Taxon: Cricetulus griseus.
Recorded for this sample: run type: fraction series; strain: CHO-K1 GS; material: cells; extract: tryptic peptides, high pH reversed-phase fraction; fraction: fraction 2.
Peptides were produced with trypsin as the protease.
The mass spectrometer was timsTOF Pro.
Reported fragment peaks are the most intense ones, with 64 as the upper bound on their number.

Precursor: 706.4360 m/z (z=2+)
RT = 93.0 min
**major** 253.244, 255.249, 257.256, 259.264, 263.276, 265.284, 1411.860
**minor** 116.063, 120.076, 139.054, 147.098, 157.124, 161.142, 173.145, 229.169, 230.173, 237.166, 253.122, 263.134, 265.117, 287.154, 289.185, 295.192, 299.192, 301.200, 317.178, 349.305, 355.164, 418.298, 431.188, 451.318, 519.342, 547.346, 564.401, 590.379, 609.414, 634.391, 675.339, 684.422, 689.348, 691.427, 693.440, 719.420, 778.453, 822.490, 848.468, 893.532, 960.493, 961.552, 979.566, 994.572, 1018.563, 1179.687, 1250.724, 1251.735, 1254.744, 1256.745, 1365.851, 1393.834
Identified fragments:
b1+: 418.298
y1+: 451.318
b2+: 519.342
y2+: 564.401
b3+: 590.379
a4+: 691.427
y3+: 693.440
b4+: 719.420
y4+: 822.490
b5+: 848.468
y5+: 893.532
b6+: 961.552
y6+: 994.572
prec+: 1411.860
Top hit: [TMTpro]-ITAEELK[TMTpro] (confidence 65%); alternatively [TMTpro]-ITAEEIK[TMTpro] (confidence 25%)
Precursor neutral mass: 1410.857 Da